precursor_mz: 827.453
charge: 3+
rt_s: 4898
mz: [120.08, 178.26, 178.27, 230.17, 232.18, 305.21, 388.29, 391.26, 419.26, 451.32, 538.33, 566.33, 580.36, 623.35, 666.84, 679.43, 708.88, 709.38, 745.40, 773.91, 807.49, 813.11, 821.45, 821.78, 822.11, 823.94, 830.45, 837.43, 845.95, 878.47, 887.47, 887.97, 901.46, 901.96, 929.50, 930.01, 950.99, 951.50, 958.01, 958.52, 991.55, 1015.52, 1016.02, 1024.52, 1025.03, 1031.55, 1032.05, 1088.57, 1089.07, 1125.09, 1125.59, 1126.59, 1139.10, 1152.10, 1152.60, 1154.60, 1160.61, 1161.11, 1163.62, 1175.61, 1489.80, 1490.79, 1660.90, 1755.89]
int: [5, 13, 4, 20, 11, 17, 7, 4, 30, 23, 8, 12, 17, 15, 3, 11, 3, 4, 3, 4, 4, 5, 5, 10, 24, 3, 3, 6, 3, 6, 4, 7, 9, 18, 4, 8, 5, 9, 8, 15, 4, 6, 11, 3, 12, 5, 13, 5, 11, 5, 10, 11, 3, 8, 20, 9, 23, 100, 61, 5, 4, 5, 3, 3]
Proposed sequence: not identified
Precursor neutral mass: 2479.337 Da

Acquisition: The sample was obtained from Mus musculus. Sample conditions: material: heart. The digesting enzyme was trypsin. Instrument: Orbitrap Fusion Lumos, HCD.